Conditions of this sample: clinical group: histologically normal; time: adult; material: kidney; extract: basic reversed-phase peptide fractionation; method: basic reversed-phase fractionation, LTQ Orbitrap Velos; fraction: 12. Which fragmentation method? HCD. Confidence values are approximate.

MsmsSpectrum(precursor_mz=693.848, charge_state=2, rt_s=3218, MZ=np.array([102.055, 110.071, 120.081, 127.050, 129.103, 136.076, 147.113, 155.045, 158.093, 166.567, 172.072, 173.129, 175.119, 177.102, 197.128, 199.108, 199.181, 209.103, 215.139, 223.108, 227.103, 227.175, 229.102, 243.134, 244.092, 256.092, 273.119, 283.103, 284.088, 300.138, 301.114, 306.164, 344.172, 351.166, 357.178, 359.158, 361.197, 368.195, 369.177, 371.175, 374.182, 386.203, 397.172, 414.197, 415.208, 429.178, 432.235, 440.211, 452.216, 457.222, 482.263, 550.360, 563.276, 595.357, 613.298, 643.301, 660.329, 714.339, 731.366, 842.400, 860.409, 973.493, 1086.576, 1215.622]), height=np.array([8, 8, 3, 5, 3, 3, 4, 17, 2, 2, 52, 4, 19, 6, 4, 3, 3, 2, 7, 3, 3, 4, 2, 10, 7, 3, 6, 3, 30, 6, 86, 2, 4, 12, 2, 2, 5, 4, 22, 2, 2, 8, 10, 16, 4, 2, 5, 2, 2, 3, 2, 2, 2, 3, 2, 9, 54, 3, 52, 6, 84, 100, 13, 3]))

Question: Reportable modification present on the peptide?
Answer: Modifications to report: none.

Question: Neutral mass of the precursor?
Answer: By the relation M = (m/z − 1.00728) × 2, M is 1385.681 Da.

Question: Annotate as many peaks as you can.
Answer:
* 175.119 = y(1)
* 361.197 = y(2)
* 432.235 = y(3)
* 563.276 = y(4)
* 660.329 = y(5)
* 731.366 = y(6)
* 860.409 = y(7)
* 973.493 = y(8)
* 1086.576 = y(9)
* 1215.622 = y(10)
* 172.072 = b(2)
* 301.114 = b(3)
* 414.197 = b(4)
* 158.093 = y(1)-NH3
* 344.172 = y(2)-NH3
* 415.208 = y(3)-NH3
* 643.301 = y(5)-NH3
* 714.339 = y(6)-NH3
* 842.400 = y(7)-H2O
* 155.045 = b(2)-NH3
* 283.103 = b(3)-H2O
* 284.088 = b(3)-NH3
* 397.172 = b(4)-NH3
* 273.119 = a(3)
* 386.203 = a(4)
* 199.181 = internal II-CO
* 215.139 = internal EI-CO
* 227.175 = internal II
* 229.102 = internal PM
* 243.134 = internal EI
* 244.092 = internal NE
* 300.138 = internal APM
* 357.178 = internal NEI
* 371.175 = internal APMA
* 429.178 = internal EAPM
* 102.055 = Imm-E

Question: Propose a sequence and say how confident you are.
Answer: GNEIIEAPMAWR
Posterior probability: 0.99

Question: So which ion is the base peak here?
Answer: It is y(8) at m/z 973.493: the last 8 residues (IEAPMAWR), charge 1+.

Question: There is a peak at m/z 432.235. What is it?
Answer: The ion at m/z 432.235 is y(3), corresponding to the last 3 residues (AWR), charge 1+.

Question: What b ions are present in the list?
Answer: b2, b3 and b4.